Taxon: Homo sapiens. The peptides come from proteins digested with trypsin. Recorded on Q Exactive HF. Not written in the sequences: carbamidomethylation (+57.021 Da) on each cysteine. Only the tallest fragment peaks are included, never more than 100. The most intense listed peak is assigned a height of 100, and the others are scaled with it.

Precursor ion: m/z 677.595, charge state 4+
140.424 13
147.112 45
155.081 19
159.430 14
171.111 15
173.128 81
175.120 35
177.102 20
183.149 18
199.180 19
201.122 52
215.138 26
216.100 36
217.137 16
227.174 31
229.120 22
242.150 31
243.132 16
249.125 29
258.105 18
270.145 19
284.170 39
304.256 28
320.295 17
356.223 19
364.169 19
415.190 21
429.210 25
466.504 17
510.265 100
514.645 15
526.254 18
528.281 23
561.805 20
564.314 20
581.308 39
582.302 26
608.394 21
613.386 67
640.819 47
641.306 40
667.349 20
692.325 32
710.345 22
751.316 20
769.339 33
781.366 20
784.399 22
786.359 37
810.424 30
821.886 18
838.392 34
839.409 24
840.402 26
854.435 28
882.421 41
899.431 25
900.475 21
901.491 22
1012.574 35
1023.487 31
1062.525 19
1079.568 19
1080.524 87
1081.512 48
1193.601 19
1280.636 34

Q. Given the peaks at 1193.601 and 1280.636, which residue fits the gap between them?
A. The spacing comes out at 87.035. That corresponds to serine (S), residue mass 87.032.

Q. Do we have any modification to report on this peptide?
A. No, none to report.

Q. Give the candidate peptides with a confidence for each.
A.
1. LSNNVEELLQSSLSLGGQEQAPEHK (99%)

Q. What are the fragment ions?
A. 510.27 -> y4, 1080.52 -> y10, 173.13 -> a2, 201.12 -> b2, 640.82 -> y12^2, 147.11 -> y1, 882.42 -> b8-NH3, 581.31 -> y5, 284.17 -> y2, 786.36 -> b7, 216.10 -> QS internal, 1280.64 -> y12, 838.39 -> y7, 769.34 -> b7-NH3, 692.33 -> y6-NH3, 242.15 -> LQ internal, 1023.49 -> y9, 227.17 -> LL internal, 215.14 -> EL-CO internal, 899.43 -> b8, 429.21 -> b4, 839.41 -> y16-H2O^2, 528.28 -> b5, 784.40 -> y15^2, 229.12 -> VE internal, 199.18 -> LL-CO internal, 1193.60 -> y11, 243.13 -> EL internal, 171.11 -> LG internal

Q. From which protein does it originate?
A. Acrosin-binding protein (ACRBP, Q8NEB7), residues 172 to 196.

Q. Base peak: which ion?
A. The peak at m/z 510.265 is assigned to y4, which represents the last 4 residues (PEHK), charge 1+.